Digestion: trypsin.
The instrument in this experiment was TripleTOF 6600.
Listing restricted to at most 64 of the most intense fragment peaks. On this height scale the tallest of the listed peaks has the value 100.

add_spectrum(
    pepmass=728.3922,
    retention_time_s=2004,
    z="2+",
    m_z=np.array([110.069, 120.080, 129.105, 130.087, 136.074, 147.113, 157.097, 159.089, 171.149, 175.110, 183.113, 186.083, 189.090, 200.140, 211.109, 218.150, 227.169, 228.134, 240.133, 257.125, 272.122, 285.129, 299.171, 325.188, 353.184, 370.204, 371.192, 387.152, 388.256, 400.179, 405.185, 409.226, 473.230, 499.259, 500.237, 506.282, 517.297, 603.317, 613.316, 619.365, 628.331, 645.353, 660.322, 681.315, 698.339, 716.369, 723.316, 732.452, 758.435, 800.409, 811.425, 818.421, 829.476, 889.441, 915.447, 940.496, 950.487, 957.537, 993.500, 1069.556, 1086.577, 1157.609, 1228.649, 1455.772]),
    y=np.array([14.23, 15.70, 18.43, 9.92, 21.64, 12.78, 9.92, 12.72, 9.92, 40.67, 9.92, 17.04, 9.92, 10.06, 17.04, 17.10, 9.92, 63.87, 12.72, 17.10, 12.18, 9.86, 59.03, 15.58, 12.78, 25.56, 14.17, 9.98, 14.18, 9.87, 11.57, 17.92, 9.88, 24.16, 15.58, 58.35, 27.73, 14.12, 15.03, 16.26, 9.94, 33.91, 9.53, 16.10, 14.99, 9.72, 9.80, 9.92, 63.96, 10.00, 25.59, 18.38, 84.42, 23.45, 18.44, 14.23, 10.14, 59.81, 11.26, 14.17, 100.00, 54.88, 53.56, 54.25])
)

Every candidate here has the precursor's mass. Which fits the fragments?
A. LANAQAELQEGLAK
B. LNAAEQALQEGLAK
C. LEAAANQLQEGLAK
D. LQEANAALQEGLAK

B, i.e. LNAAEQALQEGLAK.

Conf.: very strong, 99%
Interpreted peaks: y1 at 147.113, y2 at 218.150, y4 at 388.256, y5 at 517.297, y6 at 645.353, y7 at 758.435, y8 at 829.476, y9 at 957.537, y10 at 1086.577, y11 at 1157.609, y12 at 1228.649, b2 at 228.134, b3 at 299.171, b4 at 370.204, b5 at 499.259, b7 at 698.339, b8 at 811.425, y1-NH3 at 130.087, y6-NH3 at 628.331, y9-NH3 at 940.496, y10-NH3 at 1069.556, b2-NH3 at 211.109, b4-NH3 at 353.184, b7-NH3 at 681.315, a2 at 200.140, prec at 1455.772, int. NAA at 257.125, int. AAE at 272.122, int. LQE at 371.192